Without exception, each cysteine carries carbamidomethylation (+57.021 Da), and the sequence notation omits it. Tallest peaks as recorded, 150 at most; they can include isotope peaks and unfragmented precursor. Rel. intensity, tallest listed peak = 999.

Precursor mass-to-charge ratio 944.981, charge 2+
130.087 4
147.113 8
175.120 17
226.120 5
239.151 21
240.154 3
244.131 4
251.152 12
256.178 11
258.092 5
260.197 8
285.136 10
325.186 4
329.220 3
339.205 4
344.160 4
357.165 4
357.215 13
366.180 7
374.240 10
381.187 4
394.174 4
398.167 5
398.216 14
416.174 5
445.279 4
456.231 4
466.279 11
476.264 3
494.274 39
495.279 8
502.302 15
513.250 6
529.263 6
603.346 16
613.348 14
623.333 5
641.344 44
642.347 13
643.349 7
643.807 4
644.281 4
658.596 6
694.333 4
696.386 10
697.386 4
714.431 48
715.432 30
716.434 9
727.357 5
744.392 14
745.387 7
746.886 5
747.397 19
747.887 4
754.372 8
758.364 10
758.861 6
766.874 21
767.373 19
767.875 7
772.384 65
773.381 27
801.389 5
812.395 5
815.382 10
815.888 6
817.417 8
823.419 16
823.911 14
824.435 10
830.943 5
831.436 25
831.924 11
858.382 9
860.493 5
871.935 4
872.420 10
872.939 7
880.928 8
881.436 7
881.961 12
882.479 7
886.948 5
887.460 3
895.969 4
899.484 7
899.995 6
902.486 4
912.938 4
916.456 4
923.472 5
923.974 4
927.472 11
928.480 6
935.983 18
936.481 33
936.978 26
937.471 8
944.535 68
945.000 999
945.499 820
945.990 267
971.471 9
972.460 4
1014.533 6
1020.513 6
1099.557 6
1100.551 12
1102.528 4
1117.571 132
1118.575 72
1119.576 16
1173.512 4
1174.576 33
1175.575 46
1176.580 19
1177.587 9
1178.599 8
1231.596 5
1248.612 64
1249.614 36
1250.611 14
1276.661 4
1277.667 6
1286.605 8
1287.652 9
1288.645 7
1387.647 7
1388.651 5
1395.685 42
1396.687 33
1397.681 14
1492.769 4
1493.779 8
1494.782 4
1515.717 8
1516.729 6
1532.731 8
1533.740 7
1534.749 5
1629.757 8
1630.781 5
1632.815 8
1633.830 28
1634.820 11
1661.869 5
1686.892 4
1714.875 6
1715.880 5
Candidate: KDIHFMPCSGLTGANIK - low or KDIHFMPCSGLTGANLK - low
Observed mass: 1887.947 Da
Peak assignments under the best match:
  147.113 y1
  260.197 y2
  374.240 y3
  445.279 y4
  502.302 y5
  603.346 y6
  860.493 y9
  1020.513 y10
  1117.571 y11
  1248.612 y12
  1395.685 y13
  1532.731 y14
  766.874 y14^2
  823.419 y15^2
  880.928 y16^2
  244.131 b2
  357.215 b3
  494.274 b4
  641.344 b5
  772.384 b6
  1173.512 b10
  1286.605 b11
  643.807 b11^2
  1387.647 b12
  694.333 b12^2
  1515.717 b14
  758.364 b14^2
  1629.757 b15
  815.382 b15^2
  871.935 b16^2
  130.087 y1-NH3
  1099.557 y11-H2O
  1100.551 y11-NH3
  1231.596 y12-NH3
  872.420 y16-NH3^2
  226.120 b2-H2O
  339.205 b3-H2O
  476.264 b4-H2O
  623.333 b5-H2O
  754.372 b6-H2O
  329.220 a3
  466.279 a4
  613.348 a5
  744.392 a6
  935.983 precursor-H2O^2
  251.152 internal IH
  258.092 internal PC
  285.136 internal HF
  344.160 internal TGAN
  366.180 internal DIH
  416.174 internal HFM
  513.250 internal DIHF
  529.263 internal IHFM
  495.279 b4 iso1
  642.347 b5 iso1
  643.349 b5 iso2
  758.861 b14^2 iso1
  767.373 y14^2 iso1
  767.875 y14^2 iso2
  773.381 b6 iso1
  815.888 b15^2 iso1
  881.436 y16^2 iso1
  936.481 precursor-H2O^2 iso1
  936.978 precursor-H2O^2 iso2
  1118.575 y11 iso1
  1119.576 y11 iso2
  1249.614 y12 iso1
  1250.611 y12 iso2
  1388.651 b12 iso1
  1396.687 y13 iso1
  1397.681 y13 iso2
  1516.729 b14 iso1
  1533.740 y14 iso1
  1534.749 y14 iso2
Probably mixed in: VRPCVVYGGADIGQQIR, charge 2, m/z 944.50; its peaks: y1 175.120, b2 256.178, y6 714.431, y10 1014.533, b11 1174.576, b12 1287.652, y15 1632.815

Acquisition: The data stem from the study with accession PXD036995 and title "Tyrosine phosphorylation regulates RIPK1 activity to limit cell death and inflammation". Species sampled: Homo sapiens. Sample conditions: strain: HEK293T; material: cells; genotype: overexpression of Flag-tagged human RIPK1; treatment: anti-Flag pull-down of Flag-RIPK1; extract: anti-Flag immunoprecipitate, in-gel tryptic digest. Protease: trypsin. Which instrument and fragmentation? Orbitrap Fusion and HCD.